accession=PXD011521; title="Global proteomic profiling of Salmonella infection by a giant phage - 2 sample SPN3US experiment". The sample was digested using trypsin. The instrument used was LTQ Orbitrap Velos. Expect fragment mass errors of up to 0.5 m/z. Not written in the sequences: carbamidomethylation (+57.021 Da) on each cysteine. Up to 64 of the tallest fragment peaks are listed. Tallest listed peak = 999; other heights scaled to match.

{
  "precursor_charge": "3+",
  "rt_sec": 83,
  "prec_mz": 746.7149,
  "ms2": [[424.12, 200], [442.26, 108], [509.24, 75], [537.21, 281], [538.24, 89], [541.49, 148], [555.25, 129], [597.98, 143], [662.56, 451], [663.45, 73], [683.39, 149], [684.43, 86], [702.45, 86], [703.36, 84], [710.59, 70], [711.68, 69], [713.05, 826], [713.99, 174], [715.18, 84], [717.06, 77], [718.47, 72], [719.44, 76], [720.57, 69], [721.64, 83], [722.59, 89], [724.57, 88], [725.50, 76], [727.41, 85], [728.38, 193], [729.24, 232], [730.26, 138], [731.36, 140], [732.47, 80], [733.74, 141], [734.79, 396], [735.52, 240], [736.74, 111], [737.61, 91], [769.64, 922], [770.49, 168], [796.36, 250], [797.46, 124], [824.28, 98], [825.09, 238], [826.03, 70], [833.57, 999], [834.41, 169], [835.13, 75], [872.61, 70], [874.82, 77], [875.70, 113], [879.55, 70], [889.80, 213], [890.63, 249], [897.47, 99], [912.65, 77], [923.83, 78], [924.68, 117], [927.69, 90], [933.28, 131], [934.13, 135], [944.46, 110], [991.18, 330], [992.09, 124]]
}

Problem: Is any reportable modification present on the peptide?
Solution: No, none.

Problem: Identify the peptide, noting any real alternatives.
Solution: EQDSLQLTELHPSDFPLLR
Match confidence: 99%

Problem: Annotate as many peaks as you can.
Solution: 541.49: y9 2+ | 555.25: b5-H2O | 597.98: y10 2+ | 662.56: y11 2+ | 683.39: b6-H2O | 684.43: b6-H2O isotope | 713.05: y12 2+ | 769.64: y13 2+ | 796.36: b7-H2O | 833.57: y14 2+ | 897.47: b8-H2O | 944.46: y8 | 991.18: y17 2+

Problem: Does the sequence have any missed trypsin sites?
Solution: There are none.